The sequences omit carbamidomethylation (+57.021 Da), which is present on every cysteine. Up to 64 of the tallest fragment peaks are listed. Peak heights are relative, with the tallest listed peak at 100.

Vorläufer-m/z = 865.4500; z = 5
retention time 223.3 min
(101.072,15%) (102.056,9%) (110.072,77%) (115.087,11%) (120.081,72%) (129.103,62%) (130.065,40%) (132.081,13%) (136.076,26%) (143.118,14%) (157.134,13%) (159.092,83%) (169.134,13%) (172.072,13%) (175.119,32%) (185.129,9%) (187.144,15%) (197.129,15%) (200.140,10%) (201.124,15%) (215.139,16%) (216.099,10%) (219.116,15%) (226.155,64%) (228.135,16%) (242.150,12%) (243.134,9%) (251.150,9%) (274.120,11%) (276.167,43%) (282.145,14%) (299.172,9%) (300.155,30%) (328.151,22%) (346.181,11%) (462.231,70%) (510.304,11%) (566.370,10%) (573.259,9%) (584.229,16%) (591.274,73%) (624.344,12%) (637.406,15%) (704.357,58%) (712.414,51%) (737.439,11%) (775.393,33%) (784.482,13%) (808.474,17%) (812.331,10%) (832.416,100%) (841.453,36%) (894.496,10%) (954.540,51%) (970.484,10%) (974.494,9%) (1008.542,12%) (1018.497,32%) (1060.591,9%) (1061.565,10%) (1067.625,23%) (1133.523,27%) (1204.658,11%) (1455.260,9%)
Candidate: GNPKLNLAFIANLFNRYPALHKPENQDIDWGALEGETR picked at isotope +1
Posterior probability: 85%
Other candidates: none of these [15%]
Modified residues: none; Formula: C195H297N55O57; Theoretical neutral mass: 4321.2032 Da; Backbone bonds with an ion: 13 of 37; Source protein: Plastin-2 (LCP1, P13796); Position in protein: 358-395
Labelled peaks: [(101.072, "imm Q"), (102.056, "imm E"), (110.072, "imm H"), (120.081, "imm F"), (136.076, "imm Y"), (157.134, "internal LA-28"), (159.092, "imm W"), (172.072, "b2"), (175.119, "y1"), (185.129, "internal LA"), (200.140, "internal LN-28"), (215.139, "internal LE-28"), (226.155, "internal PK"), (228.135, "internal LN"), (242.150, "internal GAL"), (243.134, "internal LE"), (251.150, "internal LH"), (276.167, "y2"), (282.145, "internal LEG-18"), (299.172, "internal NLA"), (300.155, "internal LEG"), (462.231, "y4"), (510.304, "b5"), (566.370, "internal PKLNL"), (573.259, "y5-18"), (584.229, "internal PENQD"), (591.274, "y5"), (624.344, "b6"), (637.406, "internal PKLNLA"), (704.357, "y6"), (775.393, "y7"), (808.474, "b8"), (832.416, "y8"), (1018.497, "y9"), (1133.523, "y10")]

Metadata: The sample was prepared from Homo sapiens. Experimental condition: material: peripheral blood mononuclear cells; treatment: inflammatory stimulation; extract: cytoplasmic protein fraction; method: Q Exactive, shotgun LC-MS/MS. Digest: trypsin. Fragmented by HCD.